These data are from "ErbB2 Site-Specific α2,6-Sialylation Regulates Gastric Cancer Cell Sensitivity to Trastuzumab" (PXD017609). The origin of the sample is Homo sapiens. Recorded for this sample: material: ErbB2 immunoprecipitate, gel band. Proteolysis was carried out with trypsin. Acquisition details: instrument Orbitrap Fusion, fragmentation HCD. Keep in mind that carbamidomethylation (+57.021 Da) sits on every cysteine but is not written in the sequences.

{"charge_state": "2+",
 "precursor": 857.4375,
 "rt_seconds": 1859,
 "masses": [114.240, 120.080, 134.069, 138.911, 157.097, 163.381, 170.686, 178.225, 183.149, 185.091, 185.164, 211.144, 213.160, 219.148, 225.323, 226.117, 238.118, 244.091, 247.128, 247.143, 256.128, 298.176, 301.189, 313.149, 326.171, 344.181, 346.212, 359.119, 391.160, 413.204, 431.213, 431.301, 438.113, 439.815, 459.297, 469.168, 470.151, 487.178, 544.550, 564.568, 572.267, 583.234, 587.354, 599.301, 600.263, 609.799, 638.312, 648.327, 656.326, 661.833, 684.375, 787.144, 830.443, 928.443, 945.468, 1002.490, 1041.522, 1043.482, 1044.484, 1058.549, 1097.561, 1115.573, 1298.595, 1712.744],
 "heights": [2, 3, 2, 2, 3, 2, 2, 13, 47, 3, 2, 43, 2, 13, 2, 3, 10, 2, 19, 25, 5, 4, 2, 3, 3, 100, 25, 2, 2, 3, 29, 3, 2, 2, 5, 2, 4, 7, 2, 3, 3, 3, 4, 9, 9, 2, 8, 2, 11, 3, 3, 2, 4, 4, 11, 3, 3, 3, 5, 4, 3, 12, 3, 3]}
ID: FVVIQNEDLGPASPLD
Match probability: 0.99
Other possibilities: n/a
Modified residues: none
Elemental formula: C77H120N18O26
Monoisotopic mass: 1712.8621 Da
Bonds covered: 11 of 15
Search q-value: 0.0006
From protein: Receptor tyrosine-protein kinase erbB-2 (ERBB2, P04626)
Position in protein: 986-1001
Neutral mass: 1712.860 Da
Peaks accounted for: 247.13 is y2+; 344.18 is y3+; 431.21 is y4+; 599.30 is y6+; 656.33 is y7+; 247.14 is b2+; 346.21 is b3+; 459.30 is b4+; 587.35 is b5+; 830.44 is b7+; 945.47 is b8+; 1058.55 is b9+; 1115.57 is b10+; 326.17 is y3-H2O+; 413.20 is y4-H2O+; 638.31 is y7-H2O+; 684.38 is b6-NH3+; 928.44 is b8-NH3+; 1041.52 is b9-NH3+; 1097.56 is b10-H2O+; 219.15 is a2+; 431.30 is a4+; 157.10 is internal SP-CO; 183.15 is internal PL-CO; 185.09 is internal SP; 185.16 is internal VI-CO; 211.14 is internal PL; 213.16 is internal VI; 226.12 is internal GPA; 238.12 is internal PAS-H2O; 244.09 is internal NE; 256.13 is internal PAS; 298.18 is internal SPL; 313.15 is internal GPAS; 359.12 is internal NED; 487.18 is internal QNED; 120.08 is imm. F